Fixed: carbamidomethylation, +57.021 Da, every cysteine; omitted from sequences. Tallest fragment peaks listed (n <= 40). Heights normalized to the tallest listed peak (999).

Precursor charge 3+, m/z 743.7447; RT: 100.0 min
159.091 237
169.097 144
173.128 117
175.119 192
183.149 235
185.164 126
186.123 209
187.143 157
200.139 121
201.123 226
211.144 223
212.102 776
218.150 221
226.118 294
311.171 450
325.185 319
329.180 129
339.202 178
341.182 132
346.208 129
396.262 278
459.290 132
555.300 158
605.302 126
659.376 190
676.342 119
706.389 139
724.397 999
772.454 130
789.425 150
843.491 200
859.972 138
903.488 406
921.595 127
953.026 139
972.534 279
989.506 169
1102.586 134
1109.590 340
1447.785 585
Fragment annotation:
ion	m/z
y(13)²⁺	724.397
internal PN	212.102
y(13)	1447.785
internal PNV	311.171
y(17)²⁺	903.488
y(10)	1109.590
b(3)	325.185
internal PQ	226.118
y(9)	972.534
a(2)	183.149
y(2)-NH3	201.123
b(2)	211.144
y(2)	218.150
y(8)	843.491
y(6)	659.376
internal IPQ	339.202
y(10)²⁺	555.300
y(18)²⁺	953.026
y(16)²⁺	859.972
y(4)	459.290
y(7)	772.454
y(3)	346.208
y(3)-NH3	329.180
internal PQLHE	605.302
y(2)-H2O	200.139
internal PQLHEA	676.342
Proposed peptide: LPNVSASIPQLHEAIAELQAK
P(correct): 99%
Runners-up: none
Molecular formula: C99H165N27O31
Calculated monoisotopic mass: 2228.2165 Da
Share of listed intensity explained: 76%
Bond coverage: 13 of 20
Species: Phaeocystis antarctica
Order taken from the database: L1-P2, A6-I8, P9-L11, A16-E17, A20-K21

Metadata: Source organism: Phaeocystis antarctica. Tryptic digests of culture proteins; trap and C18 reverse-phase nano-LC (140 min gradient) on a Q Exactive Orbitrap, data-dependent top-10 MS2, label-free. Protein digestion was performed with trypsin. Analysis was carried out on Q Exactive.